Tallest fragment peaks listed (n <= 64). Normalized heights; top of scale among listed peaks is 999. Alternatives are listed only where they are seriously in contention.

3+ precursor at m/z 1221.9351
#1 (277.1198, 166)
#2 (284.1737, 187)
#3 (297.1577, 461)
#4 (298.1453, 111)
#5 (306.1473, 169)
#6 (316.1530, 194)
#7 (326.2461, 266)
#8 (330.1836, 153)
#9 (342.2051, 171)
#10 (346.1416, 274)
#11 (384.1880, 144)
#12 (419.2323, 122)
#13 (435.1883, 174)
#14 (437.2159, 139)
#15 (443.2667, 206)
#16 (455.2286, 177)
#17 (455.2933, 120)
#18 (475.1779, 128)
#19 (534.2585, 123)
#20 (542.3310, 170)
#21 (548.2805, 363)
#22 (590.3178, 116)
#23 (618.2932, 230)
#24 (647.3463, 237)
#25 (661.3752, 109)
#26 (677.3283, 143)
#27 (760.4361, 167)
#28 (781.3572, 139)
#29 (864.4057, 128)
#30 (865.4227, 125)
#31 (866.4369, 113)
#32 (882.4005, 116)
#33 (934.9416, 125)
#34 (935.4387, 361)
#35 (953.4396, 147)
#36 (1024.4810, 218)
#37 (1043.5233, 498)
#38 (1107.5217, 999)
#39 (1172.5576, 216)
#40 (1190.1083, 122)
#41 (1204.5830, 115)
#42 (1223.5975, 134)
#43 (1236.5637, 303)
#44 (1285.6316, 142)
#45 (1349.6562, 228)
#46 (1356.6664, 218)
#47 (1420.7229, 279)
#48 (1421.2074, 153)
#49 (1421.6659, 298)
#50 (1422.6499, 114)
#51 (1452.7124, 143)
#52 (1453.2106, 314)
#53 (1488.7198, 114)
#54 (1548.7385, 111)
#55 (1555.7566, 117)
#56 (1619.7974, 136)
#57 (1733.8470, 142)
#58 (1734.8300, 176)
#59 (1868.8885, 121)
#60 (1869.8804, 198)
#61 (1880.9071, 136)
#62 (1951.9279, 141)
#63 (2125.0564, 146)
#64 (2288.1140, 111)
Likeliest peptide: ILVESFAPAQSAYYTAAFNAQALEPSM[Oxidation]VETYHK
Match probability: 90%
Alternatives: none
Mods: oxidation on M27; Calculated monoisotopic mass: 3662.7603 Da; Error: +6.3 ppm; Matched intensity: 51%; Bond coverage: 15 of 32; Protein match: Glutathione S-transferase omega 1 (692819, Q2F689); Position in protein: 110-142; Taxon: Bombyx mori; Measured neutral mass: 3662.783 Da; Stretches of unproven order: I1-V3, F6-A7, P8-A16, Q21-A22, P25-V28, T30-Y31, H32-K33
Annotation:
#1 (277.1198, 166) "?"
#2 (284.1737, 187) "y2"
#3 (297.1577, 461) "PAQ internal"
#4 (298.1453, 111) "?"
#5 (306.1473, 169) "SFA internal"
#6 (316.1530, 194) "VES internal"
#7 (326.2461, 266) "b3"
#8 (330.1836, 153) "?"
#9 (342.2051, 171) "LVE internal"
#10 (346.1416, 274) "?"
#11 (384.1880, 144) "PAQS internal"
#12 (419.2323, 122) "?"
#13 (435.1883, 174) "ESFA internal"
#14 (437.2159, 139) "?"
#15 (443.2667, 206) "?"
#16 (455.2286, 177) "PAQSA internal"
#17 (455.2933, 120) "b4"
#18 (475.1779, 128) "?"
#19 (534.2585, 123) "?"
#20 (542.3310, 170) "b5"
#21 (548.2805, 363) "y4"
#22 (590.3178, 116) "?"
#23 (618.2932, 230) "PAQSAY internal"
#24 (647.3463, 237) "?"
#25 (661.3752, 109) "?"
#26 (677.3283, 143) "y5"
#27 (760.4361, 167) "b7"
#28 (781.3572, 139) "?"
#29 (864.4057, 128) "?"
#30 (865.4227, 125) "?"
#31 (866.4369, 113) "?"
#32 (882.4005, 116) "?"
#33 (934.9416, 125) "?"
#34 (935.4387, 361) "?"
#35 (953.4396, 147) "?"
#36 (1024.4810, 218) "?"
#37 (1043.5233, 498) "y9-CH4SO"
#38 (1107.5217, 999) "y9"
#39 (1172.5576, 216) "?"
#40 (1190.1083, 122) "?"
#41 (1204.5830, 115) "?"
#42 (1223.5975, 134) "?"
#43 (1236.5637, 303) "y10"
#44 (1285.6316, 142) "?"
#45 (1349.6562, 228) "y11"
#46 (1356.6664, 218) "?"
#47 (1420.7229, 279) "?"
#48 (1421.2074, 153) "?"
#49 (1421.6659, 298) "?"
#50 (1422.6499, 114) "?"
#51 (1452.7124, 143) "y26^2"
#52 (1453.2106, 314) "y26^2 M+1"
#53 (1488.7198, 114) "?"
#54 (1548.7385, 111) "y13"
#55 (1555.7566, 117) "?"
#56 (1619.7974, 136) "y14"
#57 (1733.8470, 142) "y15"
#58 (1734.8300, 176) "?"
#59 (1868.8885, 121) "?"
#60 (1869.8804, 198) "?"
#61 (1880.9071, 136) "y16"
#62 (1951.9279, 141) "y17"
#63 (2125.0564, 146) "?"
#64 (2288.1140, 111) "?"

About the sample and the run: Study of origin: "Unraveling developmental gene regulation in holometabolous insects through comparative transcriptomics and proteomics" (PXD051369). Derived from Bombyx mori. Recorded for this sample: material: whole animal; time: egg, freshly laid (white); stage: egg. The sample was digested using trypsin. Instrument: Orbitrap Exploris 480 (fragmentation by HCD).